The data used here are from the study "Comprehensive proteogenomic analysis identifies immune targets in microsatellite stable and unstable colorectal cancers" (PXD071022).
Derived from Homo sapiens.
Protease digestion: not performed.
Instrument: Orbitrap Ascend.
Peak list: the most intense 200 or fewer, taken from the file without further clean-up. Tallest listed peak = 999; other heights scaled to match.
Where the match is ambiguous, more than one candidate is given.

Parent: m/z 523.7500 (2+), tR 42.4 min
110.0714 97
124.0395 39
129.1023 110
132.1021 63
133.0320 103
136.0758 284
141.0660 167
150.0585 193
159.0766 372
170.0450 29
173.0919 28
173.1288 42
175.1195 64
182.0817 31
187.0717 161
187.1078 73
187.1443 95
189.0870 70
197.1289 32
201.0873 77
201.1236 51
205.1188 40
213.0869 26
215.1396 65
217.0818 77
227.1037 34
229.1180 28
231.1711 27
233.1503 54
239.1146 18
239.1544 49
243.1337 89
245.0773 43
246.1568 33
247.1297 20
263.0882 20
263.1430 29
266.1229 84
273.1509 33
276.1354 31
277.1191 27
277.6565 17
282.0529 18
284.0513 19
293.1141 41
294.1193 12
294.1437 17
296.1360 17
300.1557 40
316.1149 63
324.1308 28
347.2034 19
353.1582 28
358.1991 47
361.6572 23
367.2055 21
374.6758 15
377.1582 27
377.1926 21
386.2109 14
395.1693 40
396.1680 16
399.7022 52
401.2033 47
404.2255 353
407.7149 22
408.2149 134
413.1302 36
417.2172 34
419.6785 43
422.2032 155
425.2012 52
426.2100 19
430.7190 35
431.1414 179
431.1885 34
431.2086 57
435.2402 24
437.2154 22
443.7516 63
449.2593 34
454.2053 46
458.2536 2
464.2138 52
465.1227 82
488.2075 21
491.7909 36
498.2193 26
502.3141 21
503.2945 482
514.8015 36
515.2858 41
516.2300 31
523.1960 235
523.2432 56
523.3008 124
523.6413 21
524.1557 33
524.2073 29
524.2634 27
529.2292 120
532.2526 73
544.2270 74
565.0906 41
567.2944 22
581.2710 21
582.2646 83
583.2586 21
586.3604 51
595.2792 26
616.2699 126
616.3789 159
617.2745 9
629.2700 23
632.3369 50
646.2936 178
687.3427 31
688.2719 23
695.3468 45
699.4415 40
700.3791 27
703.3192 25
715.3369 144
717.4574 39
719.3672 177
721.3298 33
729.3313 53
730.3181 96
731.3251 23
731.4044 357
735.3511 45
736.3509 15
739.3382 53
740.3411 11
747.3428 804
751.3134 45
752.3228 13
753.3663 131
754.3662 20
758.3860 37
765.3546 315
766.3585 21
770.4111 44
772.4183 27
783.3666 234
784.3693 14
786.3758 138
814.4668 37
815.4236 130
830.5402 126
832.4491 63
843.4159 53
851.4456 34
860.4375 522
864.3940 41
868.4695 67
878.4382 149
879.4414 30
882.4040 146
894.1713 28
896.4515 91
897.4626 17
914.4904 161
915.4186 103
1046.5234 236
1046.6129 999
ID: GEITNTHQF (near certain, 99%)
Mods: none
Chemical formula: C45H67N13O16
Theoretical neutral mass: 1045.4829 Da
Precursor mass error: +2.5 ppm
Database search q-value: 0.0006
Protein match: Protocadherin Fat 4 (FAT4, Q6V0I7)
Residues: 1153-1161
Observed mass: 1045.485 Da
Annotated peaks:
y(2) 294.1437
y(3) 431.2086
y(4) 532.2526
y(5) 646.2936
y(6) 747.3428
y(7) 860.4375
y(7)++ 430.7190
b(2) 187.0717
b(3) 300.1557
b(4) 401.2033
b(7) 753.3663
y(2)-H2O 276.1354
y(2)-NH3 277.1191
y(5)-NH3 629.2700
y(6)-H2O 729.3313
y(6)-NH3 730.3181
y(7)-NH3++ 422.2032
b(5)-NH3 498.2193
b(7)-H2O 735.3511
b(8)-NH3 864.3940
a(2) 159.0766
int(NTH) 353.1582
int(TNTH) 454.2053
imm. H 110.0714
y(6)-NH3 M+1 731.3251
b(7)-H2O M+1 736.3509
b(7) M+1 754.3662